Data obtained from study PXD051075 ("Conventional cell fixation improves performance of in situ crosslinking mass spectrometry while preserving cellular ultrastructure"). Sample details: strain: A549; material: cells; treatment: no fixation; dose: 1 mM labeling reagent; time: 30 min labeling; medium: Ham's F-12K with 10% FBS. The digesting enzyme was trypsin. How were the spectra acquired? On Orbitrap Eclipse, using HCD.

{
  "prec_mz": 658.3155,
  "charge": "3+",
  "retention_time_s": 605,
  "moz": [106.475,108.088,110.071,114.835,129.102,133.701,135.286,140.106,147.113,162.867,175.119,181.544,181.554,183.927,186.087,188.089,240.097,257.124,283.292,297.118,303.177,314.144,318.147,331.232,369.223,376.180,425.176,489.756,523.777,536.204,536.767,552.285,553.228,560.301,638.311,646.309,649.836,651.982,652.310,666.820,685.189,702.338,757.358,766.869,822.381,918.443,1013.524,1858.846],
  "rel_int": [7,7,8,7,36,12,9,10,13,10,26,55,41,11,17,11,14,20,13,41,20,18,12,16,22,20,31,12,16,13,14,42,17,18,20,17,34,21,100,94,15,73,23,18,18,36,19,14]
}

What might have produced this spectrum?
1. QGQQQAGGDGKTEQK(prop)GGDK (probable)

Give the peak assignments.
y1 = 147.11, y4 = 376.18, y5 = 560.30, y8 = 918.44, y9++ = 523.78, y10++ = 552.29, y12++ = 638.31, y13++ = 666.82, y14++ = 702.34, b2 = 186.09, b3 = 314.14, y1-H2O = 129.10, y15-H2O++ = 757.36, b3-NH3 = 297.12, b4-NH3 = 425.18, b5-NH3 = 553.23, precursor-H2O+++ = 652.31, int(QQ) = 257.12

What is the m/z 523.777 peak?
Assignment for m/z 523.777: y9++, i.e. the last 9 residues (KTEQKGGDK), charge 2+.

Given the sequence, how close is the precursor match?
Taking 658.3155 as the calculated m/z, the error equals 0.0 ppm.